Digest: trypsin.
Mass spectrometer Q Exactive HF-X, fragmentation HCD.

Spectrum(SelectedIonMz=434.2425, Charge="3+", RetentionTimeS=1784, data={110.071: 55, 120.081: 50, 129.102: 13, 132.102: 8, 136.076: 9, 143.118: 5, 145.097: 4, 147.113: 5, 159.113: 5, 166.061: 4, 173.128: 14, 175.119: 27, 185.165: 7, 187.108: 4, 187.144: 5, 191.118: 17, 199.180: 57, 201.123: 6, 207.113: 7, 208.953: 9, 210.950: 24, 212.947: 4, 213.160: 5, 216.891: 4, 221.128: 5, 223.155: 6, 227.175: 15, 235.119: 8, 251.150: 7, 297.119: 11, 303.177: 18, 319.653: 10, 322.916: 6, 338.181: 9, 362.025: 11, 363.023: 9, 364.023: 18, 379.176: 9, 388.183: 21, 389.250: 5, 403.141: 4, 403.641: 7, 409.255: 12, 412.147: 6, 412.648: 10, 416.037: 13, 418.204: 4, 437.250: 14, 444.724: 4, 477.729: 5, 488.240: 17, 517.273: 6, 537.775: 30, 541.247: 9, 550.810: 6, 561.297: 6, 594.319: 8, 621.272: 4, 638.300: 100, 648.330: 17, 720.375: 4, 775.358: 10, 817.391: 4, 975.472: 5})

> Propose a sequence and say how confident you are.
IIVSLHPHNDR - 99%

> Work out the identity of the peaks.
110.071: Imm-H
159.113: int VS-CO
173.128: int SL-CO
175.119: y1
185.165: int IV-CO
187.108: int VS
199.180: a2
201.123: int SL
213.160: int IV
223.155: int LH-CO
227.175: b2
235.119: int HP
251.150: int LH
319.653: y5 2+
338.181: int SLH
379.176: y6-H2O 2+
388.183: y6 2+
437.250: int VSLH
444.724: y7 2+
488.240: y8 2+
537.775: y9 2+
541.247: y4
594.319: y10 2+
621.272: y5-NH3
638.300: y5
775.358: y6
975.472: y8

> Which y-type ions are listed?
y1, y4, y5, y6, y7, y8, y9 and y10.